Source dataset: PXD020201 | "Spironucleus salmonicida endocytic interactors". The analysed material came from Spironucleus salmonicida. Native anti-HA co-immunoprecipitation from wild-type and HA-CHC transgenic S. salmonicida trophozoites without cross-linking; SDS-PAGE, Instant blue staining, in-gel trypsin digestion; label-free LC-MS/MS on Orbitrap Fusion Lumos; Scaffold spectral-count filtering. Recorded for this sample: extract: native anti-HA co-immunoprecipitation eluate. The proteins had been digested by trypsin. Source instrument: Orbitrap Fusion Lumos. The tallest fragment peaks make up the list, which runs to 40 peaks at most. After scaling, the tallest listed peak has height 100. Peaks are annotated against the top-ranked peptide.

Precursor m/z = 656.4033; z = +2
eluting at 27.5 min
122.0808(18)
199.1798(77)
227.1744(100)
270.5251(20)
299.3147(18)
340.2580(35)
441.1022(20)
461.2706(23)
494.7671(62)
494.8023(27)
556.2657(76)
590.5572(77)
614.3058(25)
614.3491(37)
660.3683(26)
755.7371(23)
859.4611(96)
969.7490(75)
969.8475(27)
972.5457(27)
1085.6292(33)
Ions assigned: 461.2706 y4, 660.3683 y6 +AQ, 859.4611 y8 +AQ, 972.5457 y9 +L, 1085.6292 y10 +L, 227.1744 b2 +LL, 340.2580 b3 +L, 199.1798 a2
Potential peptides: {"LLLLAQAQSVQK": 0.90}
Modified residues: none
Formula: C59H106N16O17
Monoisotopic mass: 1310.7922 Da
Precursor mass error: -0.1 ppm
Intensity explained: 45%
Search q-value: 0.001
Organism: Spironucleus salmonicida
Precursor neutral mass: 1310.792 Da
Order not shown by the fragments: A5-Q6, A7-Q8, S9-K12